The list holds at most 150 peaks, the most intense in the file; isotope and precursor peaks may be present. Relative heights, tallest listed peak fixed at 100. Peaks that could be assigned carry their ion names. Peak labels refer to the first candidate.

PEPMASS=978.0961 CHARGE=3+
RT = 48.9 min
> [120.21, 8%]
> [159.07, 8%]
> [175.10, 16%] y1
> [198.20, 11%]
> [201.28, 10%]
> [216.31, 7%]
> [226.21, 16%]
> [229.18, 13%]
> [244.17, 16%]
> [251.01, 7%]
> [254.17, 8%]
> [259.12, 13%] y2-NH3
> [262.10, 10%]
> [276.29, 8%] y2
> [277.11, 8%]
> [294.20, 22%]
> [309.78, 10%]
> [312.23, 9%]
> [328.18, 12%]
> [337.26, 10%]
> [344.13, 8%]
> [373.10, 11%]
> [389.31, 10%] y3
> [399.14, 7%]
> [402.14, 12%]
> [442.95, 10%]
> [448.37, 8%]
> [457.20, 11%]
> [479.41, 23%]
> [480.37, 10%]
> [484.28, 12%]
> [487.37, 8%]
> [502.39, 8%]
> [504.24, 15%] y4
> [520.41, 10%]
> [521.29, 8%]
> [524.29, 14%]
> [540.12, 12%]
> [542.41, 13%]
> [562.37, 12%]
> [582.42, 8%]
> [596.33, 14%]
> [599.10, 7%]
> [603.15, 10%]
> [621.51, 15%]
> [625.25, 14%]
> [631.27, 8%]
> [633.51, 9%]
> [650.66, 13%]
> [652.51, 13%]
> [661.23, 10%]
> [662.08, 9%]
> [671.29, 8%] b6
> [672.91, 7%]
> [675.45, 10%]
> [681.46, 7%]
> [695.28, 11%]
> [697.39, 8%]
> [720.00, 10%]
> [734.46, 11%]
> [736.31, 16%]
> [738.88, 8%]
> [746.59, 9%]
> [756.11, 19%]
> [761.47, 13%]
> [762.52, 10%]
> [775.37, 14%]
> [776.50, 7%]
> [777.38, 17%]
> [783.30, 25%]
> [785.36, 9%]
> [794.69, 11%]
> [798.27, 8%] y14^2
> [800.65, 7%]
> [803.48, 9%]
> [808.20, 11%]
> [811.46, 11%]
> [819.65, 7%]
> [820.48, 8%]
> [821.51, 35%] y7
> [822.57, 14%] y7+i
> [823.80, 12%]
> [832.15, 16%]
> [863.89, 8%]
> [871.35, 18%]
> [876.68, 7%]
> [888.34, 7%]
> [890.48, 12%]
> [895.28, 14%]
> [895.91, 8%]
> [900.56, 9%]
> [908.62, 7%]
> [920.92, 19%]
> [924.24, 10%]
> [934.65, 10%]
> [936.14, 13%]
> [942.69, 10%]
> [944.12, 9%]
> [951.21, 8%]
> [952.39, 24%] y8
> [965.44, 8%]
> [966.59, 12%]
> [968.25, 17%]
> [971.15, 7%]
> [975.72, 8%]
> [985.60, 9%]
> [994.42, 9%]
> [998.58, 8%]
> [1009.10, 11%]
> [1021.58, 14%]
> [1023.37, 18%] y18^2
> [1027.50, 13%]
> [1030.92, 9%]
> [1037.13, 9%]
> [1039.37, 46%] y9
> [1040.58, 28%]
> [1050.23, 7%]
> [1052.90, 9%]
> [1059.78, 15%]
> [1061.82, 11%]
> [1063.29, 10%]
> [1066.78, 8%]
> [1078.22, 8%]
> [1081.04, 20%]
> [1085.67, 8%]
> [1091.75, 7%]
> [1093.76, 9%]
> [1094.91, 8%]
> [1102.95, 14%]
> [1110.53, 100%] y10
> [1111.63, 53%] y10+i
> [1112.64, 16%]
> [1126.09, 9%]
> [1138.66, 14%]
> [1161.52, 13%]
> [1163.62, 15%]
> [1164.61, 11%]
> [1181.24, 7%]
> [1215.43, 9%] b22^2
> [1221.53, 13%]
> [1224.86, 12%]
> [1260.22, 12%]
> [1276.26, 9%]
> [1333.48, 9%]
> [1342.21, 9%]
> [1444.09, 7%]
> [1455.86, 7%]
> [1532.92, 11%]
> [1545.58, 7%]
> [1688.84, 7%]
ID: (ac)-ATPMVEDTSSFEEDQLASMSTEDITR
Confidence in the match: very strong
PTMs: acetylation on the N-terminus
Molecular formula: C120H190N30O51S2
Calculated monoisotopic mass: 2931.2638 Da
Cleavages seen: 11 of 25
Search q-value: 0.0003
Neutral mass: 2931.266 Da
Stretches of unproven order: A1-E6, D7-T8, S9-E12, E13-L16, S20-E22

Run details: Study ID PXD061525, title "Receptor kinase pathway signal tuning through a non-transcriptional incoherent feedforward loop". Sampled organism(s): Arabidopsis thaliana. The protein sample was treated with trypsin for digestion. Acquisition was done on Orbitrap Fusion. The fragment scans are low resolution (about ±0.5 m/z).